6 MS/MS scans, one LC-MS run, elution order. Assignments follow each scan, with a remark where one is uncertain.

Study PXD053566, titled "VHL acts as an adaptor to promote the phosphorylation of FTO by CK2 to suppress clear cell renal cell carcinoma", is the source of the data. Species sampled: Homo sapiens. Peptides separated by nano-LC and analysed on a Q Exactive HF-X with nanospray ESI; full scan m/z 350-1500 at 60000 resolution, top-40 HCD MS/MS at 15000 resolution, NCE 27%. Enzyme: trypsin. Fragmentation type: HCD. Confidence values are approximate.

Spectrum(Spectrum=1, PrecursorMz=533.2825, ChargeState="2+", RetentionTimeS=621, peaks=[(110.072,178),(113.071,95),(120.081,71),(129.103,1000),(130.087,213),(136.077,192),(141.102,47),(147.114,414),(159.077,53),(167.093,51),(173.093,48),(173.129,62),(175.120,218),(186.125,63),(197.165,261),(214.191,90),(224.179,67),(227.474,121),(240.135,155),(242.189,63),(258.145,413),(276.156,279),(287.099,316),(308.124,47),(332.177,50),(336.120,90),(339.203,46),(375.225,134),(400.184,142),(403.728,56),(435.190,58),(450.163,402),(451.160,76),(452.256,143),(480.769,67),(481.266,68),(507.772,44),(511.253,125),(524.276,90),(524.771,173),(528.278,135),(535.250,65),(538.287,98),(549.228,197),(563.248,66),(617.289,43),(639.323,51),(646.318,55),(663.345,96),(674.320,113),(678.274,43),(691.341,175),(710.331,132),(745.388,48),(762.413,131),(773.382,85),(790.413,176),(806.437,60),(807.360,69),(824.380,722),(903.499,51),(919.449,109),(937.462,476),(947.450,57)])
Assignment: KIND[+57.0215]YVEK, 90%
Assigned peaks: 147.114 is y1 | 276.156 is y2 | 375.225 is y3 | 538.287 is y4 | 710.331 is y5 | 824.380 is y6 | 937.462 is y7 | 242.189 is b2 | 528.278 is b4 | 691.341 is b5 | 790.413 is b6 | 919.449 is b7 | 129.103 is y1-18 | 130.087 is y1-17 | 258.145 is y2-18 | 807.360 is y6-17 | 224.179 is b2-18 | 339.203 is b3-17 | 511.253 is b4-17 | 674.320 is b5-17 | 773.382 is b6-17 | 214.191 is a2 | 663.345 is a5 | 762.413 is a6 | 524.276 is prec-18^2+ | 524.771 is prec-17^2+ | 287.099 is internal ND[+57.0215] | 308.124 is internal D[+57.0215]Y-28 | 336.120 is internal D[+57.0215]Y | 400.184 is internal IND[+57.0215] | 435.190 is internal D[+57.0215]YV | 450.163 is internal ND[+57.0215]Y | 549.228 is internal ND[+57.0215]YV | 563.248 is internal IND[+57.0215]Y | 136.077 is immonium Y

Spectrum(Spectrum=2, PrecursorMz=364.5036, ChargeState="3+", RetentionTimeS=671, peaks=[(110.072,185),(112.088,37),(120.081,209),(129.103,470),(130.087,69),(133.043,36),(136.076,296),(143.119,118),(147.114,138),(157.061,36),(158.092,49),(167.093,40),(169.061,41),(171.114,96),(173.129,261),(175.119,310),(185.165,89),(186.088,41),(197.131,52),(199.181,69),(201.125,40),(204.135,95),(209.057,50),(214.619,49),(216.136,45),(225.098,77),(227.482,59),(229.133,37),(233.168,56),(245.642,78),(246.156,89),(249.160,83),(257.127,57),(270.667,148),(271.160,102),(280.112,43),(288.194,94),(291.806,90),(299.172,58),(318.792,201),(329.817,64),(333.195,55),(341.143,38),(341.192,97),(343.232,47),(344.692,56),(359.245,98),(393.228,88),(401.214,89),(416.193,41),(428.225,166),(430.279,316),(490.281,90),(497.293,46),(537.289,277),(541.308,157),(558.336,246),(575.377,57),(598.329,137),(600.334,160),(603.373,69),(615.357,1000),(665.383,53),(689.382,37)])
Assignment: NEC[+57.0215]FLSH[+57.0215]K, 75%
Assigned peaks: 147.114 is y1 | 341.192 is y2 | 428.225 is y3 | 214.619 is y3^2+ | 541.308 is y4 | 271.160 is y4^2+ | 344.692 is y5^2+ | 129.103 is y1-18 | 130.087 is y1-17 | 416.193 is y6-17^2+ | 110.072 is immonium H | 120.081 is immonium F | 133.043 is immonium C(cam)

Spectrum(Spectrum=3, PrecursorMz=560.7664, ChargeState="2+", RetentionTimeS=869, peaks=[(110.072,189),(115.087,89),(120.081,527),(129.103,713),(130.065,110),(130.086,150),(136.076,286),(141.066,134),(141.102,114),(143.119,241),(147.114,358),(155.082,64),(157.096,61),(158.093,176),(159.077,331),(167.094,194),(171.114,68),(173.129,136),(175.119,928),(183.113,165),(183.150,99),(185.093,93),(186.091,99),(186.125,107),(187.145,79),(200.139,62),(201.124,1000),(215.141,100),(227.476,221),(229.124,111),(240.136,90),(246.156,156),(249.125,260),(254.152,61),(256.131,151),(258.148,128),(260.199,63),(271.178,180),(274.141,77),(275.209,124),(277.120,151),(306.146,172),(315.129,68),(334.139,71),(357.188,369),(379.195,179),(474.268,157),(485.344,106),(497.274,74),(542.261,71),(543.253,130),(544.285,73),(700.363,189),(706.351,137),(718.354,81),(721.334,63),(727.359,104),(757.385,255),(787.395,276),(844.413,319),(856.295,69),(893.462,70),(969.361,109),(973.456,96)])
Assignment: FESPE[+57.0215]VAER, 65%; or FE[+57.0215]SPEVAER, 5%
The peaks do not settle the modification site.
Assigned peaks for the leading candidate: 175.119 is y1 | 474.268 is y4 | 757.385 is y6 | 379.195 is y6^2+ | 844.413 is y7 | 973.456 is y8 | 277.120 is b2 | 158.093 is y1-17 | 357.188 is y3-18 | 229.124 is y4-17^2+ | 249.125 is a2 | 120.081 is immonium F

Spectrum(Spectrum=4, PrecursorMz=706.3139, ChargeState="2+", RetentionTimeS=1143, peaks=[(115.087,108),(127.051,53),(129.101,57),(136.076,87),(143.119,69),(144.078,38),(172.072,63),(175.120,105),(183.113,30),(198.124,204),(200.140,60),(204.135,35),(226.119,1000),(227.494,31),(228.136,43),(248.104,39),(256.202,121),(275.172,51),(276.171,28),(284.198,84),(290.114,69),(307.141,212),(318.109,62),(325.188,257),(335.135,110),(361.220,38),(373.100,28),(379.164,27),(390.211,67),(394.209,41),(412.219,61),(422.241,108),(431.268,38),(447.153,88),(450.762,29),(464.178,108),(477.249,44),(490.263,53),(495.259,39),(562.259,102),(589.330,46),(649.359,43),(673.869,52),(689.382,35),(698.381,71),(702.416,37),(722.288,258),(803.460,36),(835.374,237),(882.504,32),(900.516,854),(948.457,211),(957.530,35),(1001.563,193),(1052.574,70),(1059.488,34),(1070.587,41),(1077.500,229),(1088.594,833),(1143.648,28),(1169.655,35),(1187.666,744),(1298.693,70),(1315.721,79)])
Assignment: [+57.0215]-NYELLC[+57.0215]GDNTR, 75%
Assigned peaks: 175.120 is y1 | 276.171 is y2 | 390.211 is y3 | 562.259 is y5 | 722.288 is y6 | 835.374 is y7 | 948.457 is y8 | 1077.500 is y9 | 172.072 is b1 | 335.135 is b2 | 464.178 is b3 | 1059.488 is y9-18 | 318.109 is b2-17 | 447.153 is b3-17 | 144.078 is a1 | 307.141 is a2 | 136.076 is immonium Y

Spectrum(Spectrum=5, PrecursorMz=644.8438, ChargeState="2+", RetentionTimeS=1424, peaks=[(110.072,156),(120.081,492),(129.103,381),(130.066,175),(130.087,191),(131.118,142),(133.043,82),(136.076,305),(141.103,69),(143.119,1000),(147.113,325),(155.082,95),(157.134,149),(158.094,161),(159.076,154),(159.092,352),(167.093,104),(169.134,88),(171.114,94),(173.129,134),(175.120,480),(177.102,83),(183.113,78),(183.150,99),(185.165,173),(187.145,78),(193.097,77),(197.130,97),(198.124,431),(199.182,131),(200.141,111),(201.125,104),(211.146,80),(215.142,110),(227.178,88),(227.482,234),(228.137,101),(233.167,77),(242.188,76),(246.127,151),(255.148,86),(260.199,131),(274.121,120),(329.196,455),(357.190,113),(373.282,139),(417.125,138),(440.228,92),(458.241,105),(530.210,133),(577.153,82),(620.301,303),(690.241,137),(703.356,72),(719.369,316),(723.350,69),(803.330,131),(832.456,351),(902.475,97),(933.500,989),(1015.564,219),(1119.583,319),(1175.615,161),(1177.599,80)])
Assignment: IC[+57.0215]DD[+57.0215]ELILIK, 15%; or IC[+57.0215]D[+57.0215]DELILIK, 15%; or IC[+57.0215]DDE[+57.0215]LILIK, 10%
The peaks do not settle the modification site.
Assigned peaks for the leading candidate: 147.113 is y1 | 260.199 is y2 | 373.282 is y3 | 1015.564 is y8 | 1175.615 is y9 | 274.121 is b2 | 690.241 is b5 | 803.330 is b6 | 129.103 is y1-18 | 130.087 is y1-17 | 242.188 is y2-18 | 246.127 is a2 | 133.043 is immonium C(cam)

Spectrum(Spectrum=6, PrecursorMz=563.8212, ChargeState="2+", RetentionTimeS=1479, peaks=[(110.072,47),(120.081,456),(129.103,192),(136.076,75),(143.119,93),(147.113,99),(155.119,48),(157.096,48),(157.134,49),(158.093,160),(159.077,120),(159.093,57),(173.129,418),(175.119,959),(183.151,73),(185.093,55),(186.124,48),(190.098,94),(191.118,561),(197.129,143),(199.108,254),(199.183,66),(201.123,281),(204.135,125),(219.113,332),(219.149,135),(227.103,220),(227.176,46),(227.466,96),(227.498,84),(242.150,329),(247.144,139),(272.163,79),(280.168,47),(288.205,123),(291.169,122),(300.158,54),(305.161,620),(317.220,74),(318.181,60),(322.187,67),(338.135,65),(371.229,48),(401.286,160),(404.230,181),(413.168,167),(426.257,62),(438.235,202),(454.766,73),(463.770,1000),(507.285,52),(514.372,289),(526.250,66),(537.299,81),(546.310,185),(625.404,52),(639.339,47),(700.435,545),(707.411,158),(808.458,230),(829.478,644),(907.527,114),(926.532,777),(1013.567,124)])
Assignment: LSPEE[+57.0215]LLLR, 35%
Assigned peaks: 175.119 is y1 | 288.205 is y2 | 401.286 is y3 | 514.372 is y4 | 700.435 is y5 | 829.478 is y6 | 926.532 is y7 | 463.770 is y7^2+ | 1013.567 is y8 | 507.285 is y8^2+ | 201.123 is b2 | 158.093 is y1-17 | 454.766 is y7-18^2+ | 280.168 is b3-18 | 173.129 is a2 | 157.096 is internal SP-28 | 185.093 is internal SP | 199.108 is internal PE-28 | 199.183 is internal LL-28 | 227.103 is internal PE | 227.176 is internal LL | 272.163 is internal E[+57.0215]L-28 | 300.158 is internal E[+57.0215]L | 413.168 is internal PEE[+57.0215] | 526.250 is internal PEE[+57.0215]L | 639.339 is internal PEE[+57.0215]LL